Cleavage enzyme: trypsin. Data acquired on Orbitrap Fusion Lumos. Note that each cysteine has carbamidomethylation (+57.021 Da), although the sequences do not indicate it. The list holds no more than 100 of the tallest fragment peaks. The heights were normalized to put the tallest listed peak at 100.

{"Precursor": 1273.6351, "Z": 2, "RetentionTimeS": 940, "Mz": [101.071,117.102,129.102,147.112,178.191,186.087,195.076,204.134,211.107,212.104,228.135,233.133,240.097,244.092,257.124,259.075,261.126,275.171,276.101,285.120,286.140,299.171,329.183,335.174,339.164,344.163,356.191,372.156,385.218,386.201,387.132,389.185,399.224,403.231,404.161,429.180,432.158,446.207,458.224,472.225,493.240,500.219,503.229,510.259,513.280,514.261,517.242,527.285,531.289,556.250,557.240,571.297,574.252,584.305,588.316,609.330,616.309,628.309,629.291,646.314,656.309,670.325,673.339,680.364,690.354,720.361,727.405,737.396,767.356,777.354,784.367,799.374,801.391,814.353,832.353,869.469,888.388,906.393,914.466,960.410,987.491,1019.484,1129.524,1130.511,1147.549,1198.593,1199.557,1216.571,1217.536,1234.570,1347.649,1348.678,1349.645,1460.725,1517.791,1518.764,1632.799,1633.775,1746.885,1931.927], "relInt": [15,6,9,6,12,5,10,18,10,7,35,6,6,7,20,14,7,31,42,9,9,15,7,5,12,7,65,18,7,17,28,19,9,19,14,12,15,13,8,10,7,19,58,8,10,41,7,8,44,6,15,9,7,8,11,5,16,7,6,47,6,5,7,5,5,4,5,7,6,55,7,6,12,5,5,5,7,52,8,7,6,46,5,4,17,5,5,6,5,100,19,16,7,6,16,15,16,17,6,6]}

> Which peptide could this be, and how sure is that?
VQQM[+15.9949]IGQIDGLISQLEMDQQAGK
Assignment confidence: 0.99

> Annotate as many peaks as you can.
101.07 [imm Q]; 129.10 [y1-H2O]; 147.11 [y1]; 186.09 [int. GQ]; 204.13 [y2]; 211.11 [b2-NH3]; 228.14 [b2]; 233.13 [int. M[+15.9949]I-CO]; 244.09 [int. DQ]; 257.12 [int. QQ]; 261.13 [int. M[+15.9949]I]; 275.17 [y3]; 276.10 [int. QM[+15.9949]]; 286.14 [int. IDG]; 299.17 [int. IGQ]; 329.18 [int. ISQ]; 339.16 [b3-NH3]; 356.19 [b3]; 385.22 [y4-H2O]; 386.20 [y4-NH3]; 389.19 [int. QM[+15.9949]I]; 399.22 [int. IDGL]; 403.23 [y4]; 404.16 [int. QQM[+15.9949]]; 446.21 [int. QM[+15.9949]IG]; 458.22 [int. SQLE]; 503.23 [b4]; 514.26 [y5-NH3]; 517.24 [int. QQM[+15.9949]I]; 531.29 [y5]; 588.32 [a5]; 609.33 [b6-CH4SO]; 616.31 [b5]; 628.31 [y6-H2O]; 629.29 [y6-NH3]; 646.31 [y6]; 656.31 [b6-NH3]; 673.34 [b6]; 737.40 [b7-CH4SO]; 777.35 [y7]; 784.37 [b7-NH3]; 801.39 [b7]; 888.39 [y8-H2O]; 906.39 [y8]; 914.47 [b8]; 1019.48 [y9]; 1129.52 [y10-H2O]; 1130.51 [y10-NH3]; 1147.55 [y10]; 1216.57 [y11-H2O]; 1217.54 [y11-NH3]; 1234.57 [y11]; 1347.65 [y12]; 1460.73 [y13]; 1517.79 [y14]; 1632.80 [y15]

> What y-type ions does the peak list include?
y1, y2, y3, y4, y5, y6, y7, y8, y9, y10, y11, y12, y13, y14 and y15.

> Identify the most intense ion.
For m/z 1234.570, the assignment is y11: the last 11 residues (SQLEMDQQAGK), charge 1+.

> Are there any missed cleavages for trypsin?
Zero.